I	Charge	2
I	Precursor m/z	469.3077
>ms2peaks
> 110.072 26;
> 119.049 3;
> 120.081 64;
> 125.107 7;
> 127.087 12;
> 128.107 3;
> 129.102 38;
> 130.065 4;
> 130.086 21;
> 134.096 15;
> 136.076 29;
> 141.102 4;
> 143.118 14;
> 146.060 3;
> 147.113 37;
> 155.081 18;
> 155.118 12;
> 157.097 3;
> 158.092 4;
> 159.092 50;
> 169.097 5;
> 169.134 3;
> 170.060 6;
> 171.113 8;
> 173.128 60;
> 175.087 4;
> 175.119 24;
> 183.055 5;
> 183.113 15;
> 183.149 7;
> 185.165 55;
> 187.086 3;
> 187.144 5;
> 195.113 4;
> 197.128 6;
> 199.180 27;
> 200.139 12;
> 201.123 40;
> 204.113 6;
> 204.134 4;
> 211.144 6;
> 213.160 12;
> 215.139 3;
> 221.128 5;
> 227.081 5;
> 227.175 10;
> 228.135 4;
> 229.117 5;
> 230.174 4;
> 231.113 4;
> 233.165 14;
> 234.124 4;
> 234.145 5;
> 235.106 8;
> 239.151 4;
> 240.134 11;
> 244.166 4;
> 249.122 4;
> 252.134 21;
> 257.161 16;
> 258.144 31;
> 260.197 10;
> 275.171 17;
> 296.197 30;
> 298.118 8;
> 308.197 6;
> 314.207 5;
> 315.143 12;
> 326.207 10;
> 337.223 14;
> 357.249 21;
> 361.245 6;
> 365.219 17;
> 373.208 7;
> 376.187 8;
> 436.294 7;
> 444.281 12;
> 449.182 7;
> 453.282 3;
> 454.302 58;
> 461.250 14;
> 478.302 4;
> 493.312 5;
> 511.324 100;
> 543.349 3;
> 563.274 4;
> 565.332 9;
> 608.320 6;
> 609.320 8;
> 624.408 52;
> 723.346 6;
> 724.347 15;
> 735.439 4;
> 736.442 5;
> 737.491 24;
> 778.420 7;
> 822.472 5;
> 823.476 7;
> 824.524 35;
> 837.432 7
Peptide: LSLIGPPLK
Match probability: 0.99
Modifications: none
Elemental formula: C45H80N10O11
Theoretical neutral mass: 936.6008 Da
Intensity explained: 42%
Cleavages seen: 8 of 8
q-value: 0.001
Source protein: RdRp catalytic domain-containing protein (A0A191T7V5)
Fragment annotation:
  147.113 y1
  260.197 y2
  357.249 y3
  454.302 y4
  511.324 y5
  624.408 y6
  737.491 y7
  824.524 y8
  201.123 b2
  314.207 b3
  129.102 y1-H2O
  130.086 y1-NH3
  436.294 y4-H2O
  183.113 b2-H2O
  296.197 b3-H2O
  173.128 a2
  252.134 int. GPP
  308.197 int. PPL
  365.219 int. IGPP

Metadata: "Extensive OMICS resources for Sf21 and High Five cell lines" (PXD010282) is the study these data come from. The study's record names Spodoptera frugiperda and Trichoplusia ni. Sample details: strain: Sf21; material: cells; extract: tryptic peptides, high pH reversed-phase prefractionated; method: MaxQuant Andromeda peak list, HCD FTMS. Proteins were proteolysed with trypsin. Peaks come from MaxQuant's processed lists, in which most multiply charged fragments are given as 1+.